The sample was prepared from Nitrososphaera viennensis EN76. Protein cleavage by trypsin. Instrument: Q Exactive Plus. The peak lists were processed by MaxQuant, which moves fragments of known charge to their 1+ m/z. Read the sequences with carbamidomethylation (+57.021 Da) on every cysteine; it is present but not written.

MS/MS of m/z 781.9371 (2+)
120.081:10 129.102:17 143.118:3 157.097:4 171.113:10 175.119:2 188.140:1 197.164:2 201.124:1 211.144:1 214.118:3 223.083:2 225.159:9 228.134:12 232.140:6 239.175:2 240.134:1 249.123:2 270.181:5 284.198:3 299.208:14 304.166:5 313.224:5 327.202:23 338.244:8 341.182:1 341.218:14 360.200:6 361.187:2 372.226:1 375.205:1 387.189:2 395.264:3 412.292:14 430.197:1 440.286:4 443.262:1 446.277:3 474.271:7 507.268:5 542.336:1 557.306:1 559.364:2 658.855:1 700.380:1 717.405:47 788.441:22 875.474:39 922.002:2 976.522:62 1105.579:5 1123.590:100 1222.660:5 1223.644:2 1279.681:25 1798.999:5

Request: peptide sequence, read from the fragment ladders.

Given a precursor m/z of 781.9371 and a charge of 2+, the neutral mass equals 1561.860 Da.

Here is the y series, read from the C-terminus and starting from water plus a proton (19.018):
y1 175.119: +156.101 = R
y2 232.140: +57.021 = G
y3 360.200: +128.060 = Q
y4 507.268: +147.068 = F
y6 717.405: +210.137 = a gap, perhaps L/I + P
y7 788.441: +71.036 = A
y8 875.474: +87.033 = S
y9 976.522: +101.048 = T
y10 1123.590: +147.068 = F
y11 1222.660: +99.070 = V
y12 1279.681: +57.021 = G
Taking the last y ion from MH+ leaves 283.19 = a gap that this step does not resolve

The b series is read from the N-terminus and starts from a proton (1.007):
b2 171.113: +170.106 = a gap, perhaps A + V, or G + L/I
b3 284.198: +113.085 = L/I
b4 341.218: +57.020 = G
b5 440.286: +99.068 = V

So far the sequence reads (170.106 Da)LGVFTSA(210.137 Da)FQGR, with masses in place of the unread parts. Leu and Ile weigh the same, so both are written L.

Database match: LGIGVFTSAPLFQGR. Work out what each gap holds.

170.106 Da is LG, whose residues add up to 170.106.
210.137 Da is PL, whose residues add up to 210.137.
Its calculated mass is 1561.862 Da, and the precursor gives 1561.860.

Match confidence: 99%
Annotation: y1+ at 175.12, y2+ at 232.14, y3+ at 360.20, y4+ at 507.27, y6+ at 717.41, y7+ at 788.44, y8+ at 875.47, y9+ at 976.52, y10+ at 1123.59, y11+ at 1222.66, y12+ at 1279.68, b2+ at 171.11, b3+ at 284.20, b4+ at 341.22, b5+ at 440.29, y6-NH3+ at 700.38, y10-H2O+ at 1105.58, a2+ at 143.12, a4+ at 313.22, a5+ at 412.29, internal GV-CO at 129.10, internal GV at 157.10, internal PL at 211.14, internal GIG at 228.13, internal FT at 249.12, internal IGV at 270.18, internal GVF at 304.17, internal GIGV at 327.20, imm. F at 120.08